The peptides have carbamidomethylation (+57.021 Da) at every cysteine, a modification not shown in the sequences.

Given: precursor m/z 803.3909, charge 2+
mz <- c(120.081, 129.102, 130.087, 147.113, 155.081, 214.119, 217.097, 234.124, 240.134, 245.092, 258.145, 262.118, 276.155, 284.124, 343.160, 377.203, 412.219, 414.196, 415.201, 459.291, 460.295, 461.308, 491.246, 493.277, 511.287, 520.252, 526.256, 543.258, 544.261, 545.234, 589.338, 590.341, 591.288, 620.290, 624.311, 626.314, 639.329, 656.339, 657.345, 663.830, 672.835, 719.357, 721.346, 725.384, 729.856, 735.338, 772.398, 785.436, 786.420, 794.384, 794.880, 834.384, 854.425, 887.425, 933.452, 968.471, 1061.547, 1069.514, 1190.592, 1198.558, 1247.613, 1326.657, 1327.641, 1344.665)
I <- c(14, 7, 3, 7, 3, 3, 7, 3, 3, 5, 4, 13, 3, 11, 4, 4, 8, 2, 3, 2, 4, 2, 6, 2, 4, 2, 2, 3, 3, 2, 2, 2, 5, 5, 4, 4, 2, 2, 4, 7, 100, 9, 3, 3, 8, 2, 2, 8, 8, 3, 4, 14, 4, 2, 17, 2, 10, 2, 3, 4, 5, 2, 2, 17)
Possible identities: {"FNPGEKVDVENTEK": "99%"}
PTMs: none
Molecular formula: C69H108N18O26
Explained intensity: 77%
Order not fixed by the main ion series: none
Peak assignments: 147.113 y1, 276.155 y2, 377.203 y3, 491.246 y4, 620.290 y5, 719.357 y6, 834.384 y7, 933.452 y8, 1061.547 y9, 1190.592 y10, 1247.613 y11, 624.311 y11^2+, 1344.665 y12, 672.835 y12^2+, 729.856 y13^2+, 262.118 b2, 545.234 b5, 772.398 b7, 887.425 b8, 129.102 y1-18, 130.087 y1-17, 258.145 y2-18, 1326.657 y12-18, 1327.641 y12-17, 663.830 y12-18^2+, 245.092 b2-17, 234.124 a2, 794.384 p-18^2+, 794.880 p-17^2+, 155.081 int PG, 284.124 int PGE, 343.160 int VEN, 412.219 int PGEK, 511.287 int PGEKV, 626.314 int PGEKVD, 120.081 F immonium

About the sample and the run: The sample was sourced from Segatella baroniae B14. Recorded for this sample: strain: B14; material: cells; medium: M2-B. The enzyme used for digestion was trypsin. Spectra were recorded on Q Exactive HF using HCD fragmentation.